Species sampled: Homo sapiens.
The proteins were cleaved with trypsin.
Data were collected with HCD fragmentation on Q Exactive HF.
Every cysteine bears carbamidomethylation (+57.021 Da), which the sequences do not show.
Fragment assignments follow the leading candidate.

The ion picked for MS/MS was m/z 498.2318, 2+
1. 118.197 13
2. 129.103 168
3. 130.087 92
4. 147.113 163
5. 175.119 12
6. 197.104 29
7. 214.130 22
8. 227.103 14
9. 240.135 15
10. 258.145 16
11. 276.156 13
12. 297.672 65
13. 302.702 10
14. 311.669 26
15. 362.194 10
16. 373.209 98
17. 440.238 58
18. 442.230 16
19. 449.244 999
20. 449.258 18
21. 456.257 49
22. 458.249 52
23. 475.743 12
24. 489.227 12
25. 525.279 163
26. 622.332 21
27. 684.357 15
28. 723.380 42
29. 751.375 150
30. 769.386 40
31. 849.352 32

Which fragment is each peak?
449.244 [parent-H3PO4++], 129.103 [y1-H2O], 147.113 [y1], 525.279 [b5-H3PO4], 751.375 [b7-H3PO4], 373.209 [y3], 130.087 [y1-NH3], 456.257 [b4], 849.352 [b7], 197.104 [b2-NH3], 311.669 [b6-H3PO4++], 214.130 [b2], 622.332 [b6-H3PO4], 442.230 [y4-H3PO4], 258.145 [y2-H2O], 684.357 [y6-H3PO4], 227.103 [PE internal], 276.156 [y2], 489.227 [parent-H2O++]

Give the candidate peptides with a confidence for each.
GRIES(+79.97)PEK - 0.99

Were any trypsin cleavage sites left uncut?
n = 1; after R2.